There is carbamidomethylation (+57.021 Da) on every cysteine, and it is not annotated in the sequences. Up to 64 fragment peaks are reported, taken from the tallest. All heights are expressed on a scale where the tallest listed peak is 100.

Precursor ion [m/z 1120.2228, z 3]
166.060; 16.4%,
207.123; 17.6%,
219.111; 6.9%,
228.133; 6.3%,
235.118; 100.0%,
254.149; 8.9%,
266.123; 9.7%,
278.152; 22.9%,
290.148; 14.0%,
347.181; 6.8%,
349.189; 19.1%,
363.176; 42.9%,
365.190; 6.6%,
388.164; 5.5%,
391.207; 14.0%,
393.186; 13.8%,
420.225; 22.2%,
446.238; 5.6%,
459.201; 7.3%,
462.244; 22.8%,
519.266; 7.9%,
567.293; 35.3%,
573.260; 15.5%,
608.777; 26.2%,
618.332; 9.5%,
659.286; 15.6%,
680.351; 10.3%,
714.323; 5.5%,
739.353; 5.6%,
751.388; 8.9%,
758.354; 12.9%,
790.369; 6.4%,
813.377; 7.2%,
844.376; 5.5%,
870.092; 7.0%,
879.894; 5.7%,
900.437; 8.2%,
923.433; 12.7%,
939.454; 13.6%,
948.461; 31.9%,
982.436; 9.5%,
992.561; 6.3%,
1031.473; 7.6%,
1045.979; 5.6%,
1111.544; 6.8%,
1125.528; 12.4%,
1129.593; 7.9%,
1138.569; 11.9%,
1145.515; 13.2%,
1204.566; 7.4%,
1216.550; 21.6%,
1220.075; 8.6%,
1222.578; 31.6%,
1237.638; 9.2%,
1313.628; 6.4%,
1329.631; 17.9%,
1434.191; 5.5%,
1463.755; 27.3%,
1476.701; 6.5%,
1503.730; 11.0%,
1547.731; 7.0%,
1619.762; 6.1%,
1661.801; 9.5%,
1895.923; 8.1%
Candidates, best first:
1) IKPHQVFAAGDLADPHGTHEVCLNAIFAAMK (prob. 90%)
Elemental formula: C150H232N42O42S2
Theoretical neutral mass: 3357.6751 Da
Mass error: -8.5 ppm
Intensity explained: 42%
Source protein: Glucosamine-6-phosphate deaminase (nagB, A5FB65)
Residues: 540-570
Organism: Flavobacterium johnsoniae
Observed mass: 3357.647 Da
Residues the ladder does not order: I1-A9, G10-D14, P15-H16, G17-T18, H19-E20, C22-I26, M30-K31
Fragment matches:
363.176,int(PHQ)
567.293,y5
948.461,y17^2
1463.755,b14
278.152,y2
462.244,int(PHQV)
420.225,y4
349.189,y3
659.286,int(PHGTHE)
290.148,int(FAA)
393.186,int(PHGT)
939.454,y17-H2O^2
1138.569,y10
1503.730,y13
680.351,int(PHQVFA)
1661.801,y15
1237.638,y11
1895.923,y17
459.201,int(CLNA)
365.190,int(HQV)
992.561,b9
446.238,int(QVFA)
388.164,int(CLN)

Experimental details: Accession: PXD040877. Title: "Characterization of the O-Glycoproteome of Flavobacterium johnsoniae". Species: Flavobacterium johnsoniae UW101. Sample conditions: strain: UW101; material: soluble fraction; extract: SDS-PAGE gel bands, trypsin digest. Proteolysis: trypsin. The peptides were measured on Orbitrap Fusion Lumos.